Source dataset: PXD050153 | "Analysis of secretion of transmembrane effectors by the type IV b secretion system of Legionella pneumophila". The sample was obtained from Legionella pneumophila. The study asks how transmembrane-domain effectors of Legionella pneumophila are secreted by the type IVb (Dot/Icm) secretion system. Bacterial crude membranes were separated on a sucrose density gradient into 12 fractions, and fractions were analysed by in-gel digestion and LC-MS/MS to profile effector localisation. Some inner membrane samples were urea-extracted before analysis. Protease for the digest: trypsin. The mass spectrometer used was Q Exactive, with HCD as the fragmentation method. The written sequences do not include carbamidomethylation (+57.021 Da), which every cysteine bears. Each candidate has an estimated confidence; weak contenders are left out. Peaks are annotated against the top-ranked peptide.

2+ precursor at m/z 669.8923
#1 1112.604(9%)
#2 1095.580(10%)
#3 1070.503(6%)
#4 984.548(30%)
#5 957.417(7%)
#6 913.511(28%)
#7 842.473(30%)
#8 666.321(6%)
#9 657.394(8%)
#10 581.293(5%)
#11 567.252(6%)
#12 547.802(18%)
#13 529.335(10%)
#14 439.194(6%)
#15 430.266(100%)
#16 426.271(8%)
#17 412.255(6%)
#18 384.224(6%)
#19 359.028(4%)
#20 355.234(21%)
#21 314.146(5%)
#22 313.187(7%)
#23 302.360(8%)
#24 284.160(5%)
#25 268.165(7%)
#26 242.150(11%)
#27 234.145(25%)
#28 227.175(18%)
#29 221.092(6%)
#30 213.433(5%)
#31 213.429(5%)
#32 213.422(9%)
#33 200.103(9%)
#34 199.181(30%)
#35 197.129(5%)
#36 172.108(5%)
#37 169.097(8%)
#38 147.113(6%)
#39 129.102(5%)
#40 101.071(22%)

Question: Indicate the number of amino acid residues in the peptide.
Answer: 13 residues.

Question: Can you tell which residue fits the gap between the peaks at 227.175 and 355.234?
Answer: The distance between the peaks is 128.059, which fits the residue mass of glutamine (Q), 128.059.

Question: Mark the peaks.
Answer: {"101.071": "imm(Q)", "129.102": "y1-H2O+", "147.113": "y1+", "172.108": "int. QA-CO", "197.129": "int. VP", "199.181": "a2+", "200.103": "int. QA", "227.175": "b2+", "234.145": "y2+", "242.150": "int. LQ", "284.160": "int. PVS", "313.187": "int. LQA", "314.146": "int. GQQ", "355.234": "b3+", "384.224": "y7-H2O++", "412.255": "y4-H2O+", "426.271": "b4+", "430.266": "y4+", "529.335": "y5+", "547.802": "y11-H2O++", "657.394": "y6+", "842.473": "y8+", "913.511": "y9+", "984.548": "y10+", "1095.580": "y11-NH3+", "1112.604": "y11+"}

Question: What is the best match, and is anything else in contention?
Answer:
1. ILQAAGQQVPVSK: high

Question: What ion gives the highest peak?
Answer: At m/z 430.266 the ion is y4+, which denotes the last 4 residues (PVSK), charge 1+.

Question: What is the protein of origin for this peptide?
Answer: Chaperone protein HtpG (htpG, Q5ZVS1), residues 551 to 563.